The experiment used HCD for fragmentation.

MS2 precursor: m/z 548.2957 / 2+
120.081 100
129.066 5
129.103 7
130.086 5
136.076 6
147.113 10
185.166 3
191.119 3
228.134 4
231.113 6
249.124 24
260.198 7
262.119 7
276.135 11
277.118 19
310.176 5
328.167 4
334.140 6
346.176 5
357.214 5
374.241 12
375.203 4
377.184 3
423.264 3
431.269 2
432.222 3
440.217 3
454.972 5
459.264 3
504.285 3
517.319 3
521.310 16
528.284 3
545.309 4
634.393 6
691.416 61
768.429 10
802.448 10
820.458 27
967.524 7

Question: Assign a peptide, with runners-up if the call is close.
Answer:
#1 GAFEGLFNLK [99%]

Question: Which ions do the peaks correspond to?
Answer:
| m/z | ion |
|---|---|
| 120.081 | immonium F |
| 129.066 | b_2 |
| 129.103 | y_1-H2O |
| 130.086 | y_1-NH3 |
| 147.113 | y_1 |
| 228.134 | int. NL |
| 249.124 | int. FE-CO |
| 260.198 | y_2 |
| 262.119 | int. FN |
| 276.135 | b_3 |
| 277.118 | int. FE |
| 334.140 | int. FEG |
| 357.214 | y_3-NH3 |
| 374.241 | y_3 |
| 375.203 | int. LFN |
| 432.222 | int. GLFN |
| 504.285 | y_4-NH3 |
| 521.310 | y_4 |
| 634.393 | y_5 |
| 691.416 | y_6 |
| 802.448 | y_7-H2O |
| 820.458 | y_7 |
| 967.524 | y_8 |

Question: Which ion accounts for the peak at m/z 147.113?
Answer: m/z 147.113 is labelled y_1, which refers to the last residue (K), charge 1+.

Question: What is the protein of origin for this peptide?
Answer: Leucine-rich repeat-containing protein 4 (LRRC4, Q9HBW1), residues 190 to 199.

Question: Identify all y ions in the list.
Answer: y1, y2, y3, y4, y5, y6, y7 and y8.

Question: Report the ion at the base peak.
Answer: For m/z 120.081, the assignment is immonium F: the immonium ion of phenylalanine.